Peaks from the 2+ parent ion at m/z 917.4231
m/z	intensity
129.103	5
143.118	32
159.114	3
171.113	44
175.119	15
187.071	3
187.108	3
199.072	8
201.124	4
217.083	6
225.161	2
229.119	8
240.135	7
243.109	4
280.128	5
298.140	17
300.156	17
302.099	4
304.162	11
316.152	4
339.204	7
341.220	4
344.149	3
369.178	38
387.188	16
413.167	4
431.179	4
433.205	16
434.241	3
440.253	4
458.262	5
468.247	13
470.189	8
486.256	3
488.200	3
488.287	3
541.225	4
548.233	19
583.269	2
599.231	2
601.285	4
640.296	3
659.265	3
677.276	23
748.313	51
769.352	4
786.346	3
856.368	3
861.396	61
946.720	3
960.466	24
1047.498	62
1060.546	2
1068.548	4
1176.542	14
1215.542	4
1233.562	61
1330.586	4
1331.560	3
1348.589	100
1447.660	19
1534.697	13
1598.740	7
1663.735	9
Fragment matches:
y1: 175.119
y2: 304.162
y3: 433.205
y4: 548.233
y5: 677.276
y6: 748.313
y7: 861.396
y8: 960.466
y9: 1047.498
y10: 1176.542
y11: 1233.562
y12: 1348.589
y13: 1447.660
y14: 1534.697
y15: 1663.735
b2: 171.113
b3: 300.156
b4: 387.188
b5: 486.256
b6: 601.285
y5-H2O: 659.265
y11-H2O: 1215.542
y12-H2O: 1330.586
y12-NH3: 1331.560
b4-H2O: 369.178
b5-H2O: 468.247
b6-H2O: 583.269
b7-H2O: 640.296
b9-H2O: 856.368
a2: 143.118
a5: 458.262
internal-SV-CO: 159.114
internal-GE: 187.071
internal-SV: 187.108
internal-ES-H2O: 199.072
internal-VE-CO: 201.124
internal-ES: 217.083
internal-VE: 229.119
internal-VES-H2O: 298.140
internal-DGE: 302.099
internal-VES: 316.152
internal-ESVD: 431.179
Leading candidate: AVESVDGESVLAEDEER
Confidence: firm
Elemental formula: C74H120N20O34
Precursor mass error: +2.2 ppm
Explained intensity: 89%
Protein: Uncharacterized protein (SMACR_06902, A0A8S8ZYG8)
Residues: 795-811
Neutral mass: 1832.832 Da

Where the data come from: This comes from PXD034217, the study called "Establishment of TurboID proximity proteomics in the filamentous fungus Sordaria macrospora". Sample species: Sordaria macrospora. Sample details: material: mycelium; medium: Sordaria Westergaard's medium with 50 nM biotin and 40 mg/L arginine; time: 4 days growth; treatment: biotin boost 10 µM, 30 min; extract: biotin affinity purification (Strep-Tactin). Proteins were cut into peptides with trypsin. Analysis was carried out on Q Exactive HF. Fragments with a clear isotope pattern were recalculated as singly charged ions.